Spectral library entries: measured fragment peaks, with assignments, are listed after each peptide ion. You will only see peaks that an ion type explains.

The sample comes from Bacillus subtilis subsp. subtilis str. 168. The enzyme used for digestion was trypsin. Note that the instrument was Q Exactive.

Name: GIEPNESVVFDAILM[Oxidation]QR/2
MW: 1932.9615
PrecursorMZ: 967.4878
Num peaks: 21
143.118 59 a2
171.112 35 b2
175.119 14 y1
212.103 48 int. PN
244.094 14 int. NE
331.124 7 int. NES
341.146 82 int. EPN
428.178 22 int. PNES
450.215 21 y3
527.246 15 int. PNESV
563.298 20 y4
683.421 17 y6-CH4SO
747.417 15 y6
862.436 32 y7
945.510 31 y8-CH4SO
1009.512 100 y8
1044.587 16 y9-CH4SO
1108.582 74 y9
1143.651 9 y10-CH4SO
1207.652 16 y10
1294.678 22 y11
Match probability: 0.99